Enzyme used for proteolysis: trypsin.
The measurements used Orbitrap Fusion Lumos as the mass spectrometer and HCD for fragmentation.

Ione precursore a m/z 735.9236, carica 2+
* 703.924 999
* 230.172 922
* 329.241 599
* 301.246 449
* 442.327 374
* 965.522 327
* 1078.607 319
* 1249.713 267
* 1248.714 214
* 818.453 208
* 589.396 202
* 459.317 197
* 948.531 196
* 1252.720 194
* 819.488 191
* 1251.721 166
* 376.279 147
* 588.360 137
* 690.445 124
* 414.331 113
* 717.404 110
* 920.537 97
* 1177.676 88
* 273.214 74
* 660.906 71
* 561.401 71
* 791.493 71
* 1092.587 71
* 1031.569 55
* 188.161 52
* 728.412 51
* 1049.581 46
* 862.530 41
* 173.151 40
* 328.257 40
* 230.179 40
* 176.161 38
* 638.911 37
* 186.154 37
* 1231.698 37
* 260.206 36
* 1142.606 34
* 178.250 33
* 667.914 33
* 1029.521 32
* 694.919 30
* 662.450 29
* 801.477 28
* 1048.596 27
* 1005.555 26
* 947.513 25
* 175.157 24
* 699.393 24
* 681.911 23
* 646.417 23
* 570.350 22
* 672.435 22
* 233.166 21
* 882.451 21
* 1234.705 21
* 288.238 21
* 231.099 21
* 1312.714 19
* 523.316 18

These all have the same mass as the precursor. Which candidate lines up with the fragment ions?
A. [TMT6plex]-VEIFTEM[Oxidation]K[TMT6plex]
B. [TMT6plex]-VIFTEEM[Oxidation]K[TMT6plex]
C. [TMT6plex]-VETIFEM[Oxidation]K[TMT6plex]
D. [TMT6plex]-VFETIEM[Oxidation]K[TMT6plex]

The answer is B. Count of matched b and y ions: 6 for A, 11 for B, 6 for C and 6 for D.

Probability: 99%
Fragment annotation: whole tag (230.172); a1 (301.246); b1 (329.241); y1 (376.279); a2 (414.331); b2 (442.327); y2-CH4SO (459.317); y2 (523.316); a3 (561.401); y3-CH4SO (588.360); b3 (589.396); a4 (662.450); b4-H2O (672.435); b4 (690.445); precursor-CH4SO 2+ (703.924); y4-CH4SO (717.404); a5 (791.493); b5-H2O (801.477); y5-CH4SO (818.453); b5 (819.488); y5 (882.451); a6 (920.537); b6 (948.531); y6-CH4SO (965.522); y6 (1029.521); b7-CH4SO (1031.569); y7-CH4SO (1078.607); y7 (1142.606)